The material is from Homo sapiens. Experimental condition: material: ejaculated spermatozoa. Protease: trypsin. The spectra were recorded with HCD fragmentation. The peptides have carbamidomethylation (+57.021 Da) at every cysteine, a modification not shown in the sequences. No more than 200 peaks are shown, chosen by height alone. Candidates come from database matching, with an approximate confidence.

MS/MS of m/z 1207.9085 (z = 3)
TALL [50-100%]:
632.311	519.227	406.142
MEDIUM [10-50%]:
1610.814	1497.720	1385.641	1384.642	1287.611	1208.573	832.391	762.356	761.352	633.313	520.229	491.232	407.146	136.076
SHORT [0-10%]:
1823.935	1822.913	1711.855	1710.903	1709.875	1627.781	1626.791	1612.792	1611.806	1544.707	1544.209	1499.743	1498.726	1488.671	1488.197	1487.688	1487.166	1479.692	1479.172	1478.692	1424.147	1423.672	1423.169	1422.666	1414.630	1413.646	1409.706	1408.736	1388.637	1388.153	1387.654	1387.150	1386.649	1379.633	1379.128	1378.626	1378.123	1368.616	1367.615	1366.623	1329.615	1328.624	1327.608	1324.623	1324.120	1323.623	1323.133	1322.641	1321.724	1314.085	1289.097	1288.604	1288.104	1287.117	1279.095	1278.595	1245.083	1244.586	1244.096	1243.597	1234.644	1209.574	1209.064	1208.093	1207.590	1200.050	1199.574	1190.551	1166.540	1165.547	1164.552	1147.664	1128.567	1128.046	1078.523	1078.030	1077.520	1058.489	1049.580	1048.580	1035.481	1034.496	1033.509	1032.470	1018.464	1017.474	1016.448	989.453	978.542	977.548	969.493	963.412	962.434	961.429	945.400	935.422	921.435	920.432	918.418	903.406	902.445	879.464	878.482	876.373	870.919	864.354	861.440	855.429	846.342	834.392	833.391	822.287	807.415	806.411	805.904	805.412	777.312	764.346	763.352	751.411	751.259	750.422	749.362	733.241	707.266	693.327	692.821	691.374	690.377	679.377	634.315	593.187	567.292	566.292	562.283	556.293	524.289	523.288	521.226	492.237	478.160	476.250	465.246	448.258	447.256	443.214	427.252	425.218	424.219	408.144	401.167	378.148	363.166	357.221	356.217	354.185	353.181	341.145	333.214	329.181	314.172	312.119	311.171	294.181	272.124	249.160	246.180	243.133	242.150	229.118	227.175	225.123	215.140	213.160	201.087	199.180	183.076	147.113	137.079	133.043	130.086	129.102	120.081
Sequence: CVYLLEAEASACTTDDIVLLGYMLDDKDNSVK
Probability correct: 99%
Competing matches: none
Mods: only the fixed ones
Chemical formula: C155H249N37O56S3
Precursor error: +2.8 ppm
Matched intensity: 35%
Cleavages seen: 23 of 31
Protein match: Armadillo repeat-containing protein 12 (ARMC12, Q5T9G4)
Protein's organism: Homo sapiens
Precursor neutral mass: 3620.704 Da
Order not fixed by the main ion series: C1-L5, A7-E8, A11-C12, T14-D15, D16-I17
Marked peaks:
147.113,y1
246.180,y2
333.214,y3
447.256,y4
562.283,y5
690.377,y6
805.412,y7
920.432,y8
1033.509,y9
1164.552,y10
1327.608,y11
1384.642,y12
692.821,y12++
1497.720,y13
749.362,y13++
1610.814,y14
805.904,y14++
1709.875,y15
855.429,y15++
969.493,y17++
1077.520,y19++
1128.046,y20++
1243.597,y22++
1287.117,y23++
1322.641,y24++
1422.666,y26++
1487.166,y27++
1367.615,b12
129.102,y1-H2O
130.086,y1-NH3
903.406,y8-NH3
1366.623,y12-H2O
1199.574,y21-NH3++
1278.595,y23-NH3++
1378.123,y25-H2O++
1413.646,y26-H2O++
1478.692,y27-NH3++
133.043,a1
272.124,int(AEA)
314.172,int(LEA)
356.217,int(LLE)
401.167,int(EAEA)
427.252,int(LLEA)
443.214,int(LEAE)
478.160,int(CTTD)
136.076,imm. Y
137.079,imm. Y isotope
357.221,int(LLE) isotope
448.258,y4 isotope
691.374,y6 isotope
693.327,y12++ isotope
806.411,y7 isotope
807.415,y7 2nd isotope
921.435,y8 isotope
1078.030,y19++ isotope
1078.523,y19++ 2nd isotope
1165.547,y10 isotope
1244.096,y22++ isotope
1279.095,y23-NH3++ isotope
1287.611,y23++ isotope
1288.104,y23++ 2nd isotope
1288.604,y23++ 3rd isotope
1323.133,y24++ isotope
1368.616,b12 isotope
1378.626,y25-H2O++ isotope
1379.128,y25-H2O++ 2nd isotope
1379.633,y25-H2O++ 3rd isotope
1385.641,y12 isotope
1386.649,y12 2nd isotope
1387.654,y12 3rd isotope
1423.169,y26++ isotope
1423.672,y26++ 2nd isotope
1498.726,y13 isotope
1611.806,y14 isotope